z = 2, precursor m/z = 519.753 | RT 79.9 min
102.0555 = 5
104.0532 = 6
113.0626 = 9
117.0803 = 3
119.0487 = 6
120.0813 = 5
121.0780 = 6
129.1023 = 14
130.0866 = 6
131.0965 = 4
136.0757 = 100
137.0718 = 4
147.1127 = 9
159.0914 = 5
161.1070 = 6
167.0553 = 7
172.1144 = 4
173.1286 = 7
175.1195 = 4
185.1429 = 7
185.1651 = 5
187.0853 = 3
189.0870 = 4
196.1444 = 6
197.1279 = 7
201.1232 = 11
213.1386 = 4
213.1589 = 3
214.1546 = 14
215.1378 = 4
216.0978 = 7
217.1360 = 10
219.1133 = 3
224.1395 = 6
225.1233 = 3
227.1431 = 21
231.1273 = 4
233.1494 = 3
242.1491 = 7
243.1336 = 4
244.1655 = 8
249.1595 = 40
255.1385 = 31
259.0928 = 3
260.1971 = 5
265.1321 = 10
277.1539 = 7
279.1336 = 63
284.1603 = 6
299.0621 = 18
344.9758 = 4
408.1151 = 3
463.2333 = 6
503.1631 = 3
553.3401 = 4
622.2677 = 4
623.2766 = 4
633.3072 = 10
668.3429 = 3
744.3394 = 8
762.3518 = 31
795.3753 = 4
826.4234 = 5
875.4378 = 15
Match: YLEDEELK (98%)
Protein's organism: Physcomitrium patens
Measured neutral mass: 1037.491 Da
Stretches of unproven order: D4-E6
Peak assignments: 147.1127: y1, 260.1971: y2, 633.3072: y5, 762.3518: y6, 875.4378: y7, 277.1539: b2, 129.1023: y1-H2O, 130.0866: y1-NH3, 744.3394: y6-H2O, 249.1595: a2, 503.1631: EDEE internal, 102.0555: imm E, 136.0757: imm Y

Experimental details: In terms of species, the sample is from Physcomitrium patens. Recorded for this sample: material: protonema; treatment: high light; time: 1 h; mixed genotypes: wild type background (plastid roGFP2 sensor line) and gr1 knockout. Proteins were digested with trypsin. Spectra were acquired by HCD fragmentation; the instrument was Q Exactive.